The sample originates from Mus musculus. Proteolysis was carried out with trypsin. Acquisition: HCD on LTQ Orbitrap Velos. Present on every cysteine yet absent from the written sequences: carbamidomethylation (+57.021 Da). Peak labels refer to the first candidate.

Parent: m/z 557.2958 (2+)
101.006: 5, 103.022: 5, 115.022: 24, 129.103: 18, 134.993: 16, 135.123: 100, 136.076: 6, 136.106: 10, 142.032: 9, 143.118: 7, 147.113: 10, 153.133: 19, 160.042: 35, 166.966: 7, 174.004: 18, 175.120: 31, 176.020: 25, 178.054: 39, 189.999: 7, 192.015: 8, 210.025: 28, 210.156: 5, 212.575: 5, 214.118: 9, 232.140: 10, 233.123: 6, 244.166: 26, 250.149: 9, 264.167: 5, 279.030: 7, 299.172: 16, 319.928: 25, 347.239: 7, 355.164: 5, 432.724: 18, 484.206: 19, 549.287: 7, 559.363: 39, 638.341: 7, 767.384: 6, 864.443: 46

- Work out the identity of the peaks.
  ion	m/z
y1-H2O	135.123
y1-NH3	136.106
y1	153.133
b2-H2O	232.140
b2-NH3	233.123
b2	250.149
y2-H2O	264.167
y7 2+	432.724
y5	638.341
y6	767.384
y7	864.443

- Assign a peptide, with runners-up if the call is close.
  - K[+6.0201]DPEQEVEK[+6.0201], 0.99

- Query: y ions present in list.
  y1, y5, y6 and y7.